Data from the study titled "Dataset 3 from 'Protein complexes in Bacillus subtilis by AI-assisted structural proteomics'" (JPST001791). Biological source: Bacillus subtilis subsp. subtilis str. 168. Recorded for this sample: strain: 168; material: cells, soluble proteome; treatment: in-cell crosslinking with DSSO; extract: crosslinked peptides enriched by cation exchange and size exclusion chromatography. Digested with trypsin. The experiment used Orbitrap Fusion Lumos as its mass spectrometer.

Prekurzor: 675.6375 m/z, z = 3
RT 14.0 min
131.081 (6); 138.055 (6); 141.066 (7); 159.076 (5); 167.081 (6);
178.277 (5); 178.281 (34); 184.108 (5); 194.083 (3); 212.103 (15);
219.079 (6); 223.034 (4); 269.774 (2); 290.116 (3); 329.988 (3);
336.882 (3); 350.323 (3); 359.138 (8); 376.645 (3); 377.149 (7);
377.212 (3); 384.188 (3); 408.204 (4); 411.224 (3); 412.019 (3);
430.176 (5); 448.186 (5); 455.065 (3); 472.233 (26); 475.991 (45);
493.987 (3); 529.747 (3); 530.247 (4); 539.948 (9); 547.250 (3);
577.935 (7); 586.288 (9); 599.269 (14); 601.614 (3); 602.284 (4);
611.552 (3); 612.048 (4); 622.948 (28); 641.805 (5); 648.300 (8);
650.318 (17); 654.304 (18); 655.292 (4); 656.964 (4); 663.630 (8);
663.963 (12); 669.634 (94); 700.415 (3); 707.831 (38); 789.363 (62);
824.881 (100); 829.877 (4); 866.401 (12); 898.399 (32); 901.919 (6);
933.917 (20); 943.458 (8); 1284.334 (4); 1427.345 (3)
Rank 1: GTAM(+15.99)AYDQIDGAPEERER
Posterior probability: 99%
Other contenders: none close
PTMs: oxidation on M4
Chemical formula: C82H129N25O33S
Precursor error: +0.1 ppm
Backbone bonds with an ion: 10 of 17
Protein: Elongation factor Tu (tuf, P33166)
Residues: 43-60
Precursor neutral mass: 2023.891 Da
Residues the ladder does not order: G1-T2, G11-A12, P13-R18
Peak annotations: 131.081 is a2 | 141.066 is b2-18 | 159.076 is b2 | 212.103 is b3-18 | 219.079 is internal-AM(+15.99) | 290.116 is internal-AM(+15.99)A | 359.138 is b4-18 | 377.149 is b4 | 384.188 is b5-64 | 408.204 is y6(2+) | 430.176 is b5-18 | 448.186 is b5 | 472.233 is y8(2+) | 529.747 is y9(2+) | 530.247 is y9(2+) M+1 | 547.250 is b6-64 | 586.288 is y10(2+) | 599.269 is y15(3+) | 622.948 is y16(3+) | 641.805 is y11-17(2+) | 650.318 is y11(2+) | 654.304 is p-64(3+) | 669.634 is p-18(3+) | 707.831 is y12(2+) | 789.363 is y13(2+) | 824.881 is y14(2+) | 866.401 is y15-64(2+) | 898.399 is y15(2+) | 901.919 is y16-64(2+) | 933.917 is y16(2+) | 943.458 is y8